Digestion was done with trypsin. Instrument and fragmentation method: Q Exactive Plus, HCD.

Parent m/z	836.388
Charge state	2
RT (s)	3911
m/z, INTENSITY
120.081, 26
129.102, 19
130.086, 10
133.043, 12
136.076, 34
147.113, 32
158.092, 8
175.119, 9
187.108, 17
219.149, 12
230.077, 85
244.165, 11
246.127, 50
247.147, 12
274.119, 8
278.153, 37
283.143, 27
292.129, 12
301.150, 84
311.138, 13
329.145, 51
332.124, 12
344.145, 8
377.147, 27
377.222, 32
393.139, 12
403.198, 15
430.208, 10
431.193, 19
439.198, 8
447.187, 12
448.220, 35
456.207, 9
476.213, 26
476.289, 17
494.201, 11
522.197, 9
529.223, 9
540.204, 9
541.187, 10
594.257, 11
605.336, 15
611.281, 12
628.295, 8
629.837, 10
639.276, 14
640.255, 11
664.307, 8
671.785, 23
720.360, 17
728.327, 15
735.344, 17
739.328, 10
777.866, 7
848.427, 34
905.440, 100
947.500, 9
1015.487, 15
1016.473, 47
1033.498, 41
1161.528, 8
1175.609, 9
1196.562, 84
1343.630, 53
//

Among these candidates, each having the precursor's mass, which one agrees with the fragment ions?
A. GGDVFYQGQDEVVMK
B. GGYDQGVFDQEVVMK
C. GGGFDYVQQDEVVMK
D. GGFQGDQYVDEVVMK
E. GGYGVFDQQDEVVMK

Which one? A, GGDVFYQGQDEVVMK. Counting the matched b and y ions gives 14 for A, 7 for B, 7 for C, 6 for D and 7 for E.

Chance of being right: 99%
Matched peaks:
* 147.11 = y1
* 278.15 = y2
* 377.22 = y3
* 476.29 = y4
* 605.34 = y5
* 720.36 = y6
* 905.44 = y8
* 1033.50 = y9
* 1196.56 = y10
* 1343.63 = y11
* 230.08 = b3
* 329.15 = b4
* 476.21 = b5
* 639.28 = b6
* 129.10 = y1-18
* 130.09 = y1-17
* 1015.49 = y9-18
* 1016.47 = y9-17
* 311.14 = b4-18
* 301.15 = a4
* 448.22 = a5
* 611.28 = a6
* 292.13 = YQ internal
* 344.15 = DEV internal
* 439.20 = FYQ internal
* 120.08 = imm F
* 136.08 = imm Y